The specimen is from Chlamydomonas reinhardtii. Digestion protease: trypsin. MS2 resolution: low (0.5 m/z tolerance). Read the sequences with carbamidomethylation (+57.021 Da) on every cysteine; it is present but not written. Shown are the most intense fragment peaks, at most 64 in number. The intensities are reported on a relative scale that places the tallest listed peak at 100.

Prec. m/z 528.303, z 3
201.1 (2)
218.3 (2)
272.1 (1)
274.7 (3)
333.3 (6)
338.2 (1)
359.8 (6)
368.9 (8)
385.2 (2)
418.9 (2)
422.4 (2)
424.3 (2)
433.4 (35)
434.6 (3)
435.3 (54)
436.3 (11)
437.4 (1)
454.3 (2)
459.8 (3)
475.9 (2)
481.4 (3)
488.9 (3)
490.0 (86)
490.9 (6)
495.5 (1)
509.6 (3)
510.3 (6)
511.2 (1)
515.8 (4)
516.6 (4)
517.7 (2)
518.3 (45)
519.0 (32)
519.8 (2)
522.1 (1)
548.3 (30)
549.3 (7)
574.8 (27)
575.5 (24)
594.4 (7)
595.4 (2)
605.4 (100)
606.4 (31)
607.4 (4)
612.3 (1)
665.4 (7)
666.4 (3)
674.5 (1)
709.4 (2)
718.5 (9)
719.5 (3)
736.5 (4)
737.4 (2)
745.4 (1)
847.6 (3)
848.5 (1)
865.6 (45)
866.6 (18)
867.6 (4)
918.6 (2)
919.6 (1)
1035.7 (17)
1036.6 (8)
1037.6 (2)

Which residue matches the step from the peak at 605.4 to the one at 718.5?
The gap comes to 113.1. The residue that fits is leucine or isoleucine (L/I), residue mass 113.1.

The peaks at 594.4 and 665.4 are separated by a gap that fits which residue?
Observed difference: 71.0. Matching residue: alanine (A). Residue mass: 71.0.

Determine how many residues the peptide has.
15 residues long.

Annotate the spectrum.
333.3 is b7 2+ | 368.9 is b8 2+ | 433.4 is b9 2+ | 435.3 is y3 | 436.3 is y3 M+1 | 459.8 is y8 2+ | 481.4 is b5 | 490.0 is b10 2+ | 518.3 is b11 2+ | 548.3 is y4 | 549.3 is y4 M+1 | 574.8 is b12 2+ | 594.4 is b6 | 595.4 is b6 M+1 | 605.4 is y5 | 606.4 is y5 M+1 | 665.4 is b7 | 666.4 is b7 M+1 | 718.5 is y6 | 736.5 is b8 | 737.4 is b8 M+1 | 865.6 is b9 | 866.6 is b9 M+1 | 1035.7 is b11 | 1036.6 is b11 M+1

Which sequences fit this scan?
PAAIQIAAELGLPYR (99%)

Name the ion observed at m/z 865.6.
Peak at m/z 865.6, assigned b9: the first 9 residues (PAAIQIAAE), charge 1+.

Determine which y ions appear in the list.
y3, y4, y5, y6 and y8.